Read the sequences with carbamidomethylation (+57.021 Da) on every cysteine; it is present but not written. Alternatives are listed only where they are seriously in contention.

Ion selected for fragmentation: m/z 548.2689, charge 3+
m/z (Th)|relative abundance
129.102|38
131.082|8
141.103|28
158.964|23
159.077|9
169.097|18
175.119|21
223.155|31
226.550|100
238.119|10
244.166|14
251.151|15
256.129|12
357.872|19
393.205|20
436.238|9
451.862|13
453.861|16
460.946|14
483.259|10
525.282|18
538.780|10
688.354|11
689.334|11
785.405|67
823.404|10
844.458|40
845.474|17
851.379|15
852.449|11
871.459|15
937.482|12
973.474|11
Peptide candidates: {"APSAAGSGASTPYGHGVR": "90%"}
Calculated mass: 1641.7859 Da
Intensity explained: 32%
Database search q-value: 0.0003
Source protein: Actin-like ATPase domain-containing protein (FOMPIDRAFT_1134789, S8DL27)
Residues: 382-399
Peak annotations: 141.103 (a2), 169.097 (b2), 175.119 (y1), 238.119 (b3-H2O), 256.129 (b3), 393.205 (y7++), 525.282 (y5), 688.354 (y6), 785.405 (y7), 973.474 (y9)

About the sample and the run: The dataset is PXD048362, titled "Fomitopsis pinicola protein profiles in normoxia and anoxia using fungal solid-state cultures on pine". The analysed material came from Fomitopsis pinicola. Enzyme used for proteolysis: trypsin. Instrument | Orbitrap Exploris 480.